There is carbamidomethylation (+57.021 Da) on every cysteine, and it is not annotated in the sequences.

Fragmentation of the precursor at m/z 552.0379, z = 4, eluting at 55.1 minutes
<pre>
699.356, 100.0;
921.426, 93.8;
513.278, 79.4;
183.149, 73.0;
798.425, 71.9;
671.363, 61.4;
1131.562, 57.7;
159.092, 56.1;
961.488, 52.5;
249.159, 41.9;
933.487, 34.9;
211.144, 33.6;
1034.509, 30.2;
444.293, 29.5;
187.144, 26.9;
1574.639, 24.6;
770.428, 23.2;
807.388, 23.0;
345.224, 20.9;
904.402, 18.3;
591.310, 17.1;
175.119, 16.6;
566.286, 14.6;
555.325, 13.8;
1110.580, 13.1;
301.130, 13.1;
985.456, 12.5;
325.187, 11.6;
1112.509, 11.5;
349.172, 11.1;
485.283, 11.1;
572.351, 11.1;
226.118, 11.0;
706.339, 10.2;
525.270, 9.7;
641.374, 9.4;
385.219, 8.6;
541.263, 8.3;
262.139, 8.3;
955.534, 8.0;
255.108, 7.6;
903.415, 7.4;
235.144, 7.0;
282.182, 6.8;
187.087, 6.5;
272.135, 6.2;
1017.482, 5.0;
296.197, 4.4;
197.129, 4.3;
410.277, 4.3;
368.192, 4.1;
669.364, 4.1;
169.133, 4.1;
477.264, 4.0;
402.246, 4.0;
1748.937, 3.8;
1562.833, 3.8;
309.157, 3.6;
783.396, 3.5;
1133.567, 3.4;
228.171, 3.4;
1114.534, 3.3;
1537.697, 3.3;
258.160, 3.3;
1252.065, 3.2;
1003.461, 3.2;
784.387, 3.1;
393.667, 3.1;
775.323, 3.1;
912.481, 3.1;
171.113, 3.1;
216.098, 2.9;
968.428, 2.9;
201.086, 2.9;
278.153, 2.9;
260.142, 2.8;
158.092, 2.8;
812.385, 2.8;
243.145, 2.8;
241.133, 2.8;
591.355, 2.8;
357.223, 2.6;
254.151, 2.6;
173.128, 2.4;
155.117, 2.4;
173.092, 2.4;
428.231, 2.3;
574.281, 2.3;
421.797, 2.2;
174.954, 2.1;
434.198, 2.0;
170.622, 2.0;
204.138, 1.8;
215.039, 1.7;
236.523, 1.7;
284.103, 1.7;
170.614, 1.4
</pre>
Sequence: DRLQWVYIPLNTDNKSDK
Confidence in the match: 99%
Modifications: none
Formula: C98H153N27O31
Theoretical neutral mass: 2204.1226 Da
Mass error: -0.0 ppm
Intensity explained: 70%
Cleavages seen: 15 of 17
Observed mass: 2204.122 Da
Order not fixed by the main ion series: D1-R2, D17-K18
Fragment matches: 159.092 (imm(W)), 183.149 (IP-CO internal), 211.144 (IP internal), 216.098 (NT internal), 243.145 (NK internal), 255.108 (b2-NH3), 262.139 (y2), 272.135 (b2), 325.187 (PLN internal), 349.172 (y3), 357.223 (a3), 368.192 (b3-NH3), 385.219 (b3), 428.231 (LQW internal), 477.264 (y4), 485.283 (a4), 513.278 (b4), 541.263 (PLNTD internal), 566.286 (y10++), 574.281 (y5-NH3), 591.310 (y5), 671.363 (a5), 699.356 (b5), 706.339 (y6), 770.428 (a6), 798.425 (b6), 807.388 (y7), 903.415 (y8-H2O), 904.402 (y8-NH3), 921.426 (y8), 933.487 (a7), 961.488 (b7), 1017.482 (y9-NH3), 1034.509 (y9), 1114.534 (y10-NH3), 1131.562 (y10)
Further peaks fit a co-eluting peptide: YHDDIRPTNPPNFLKPLAPQVGLR/5 at m/z 552.50, with 175.119 (y1), 301.130 (b2), 345.224 (y3), 444.293 (y4), 572.351 (y5), 1112.509 (b9)

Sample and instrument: The origin of the sample is Schistosoma mansoni. Conditions of this sample: material: esophageal fragment; time: adult, 45 days after mouse infection. The enzyme used for digestion was trypsin.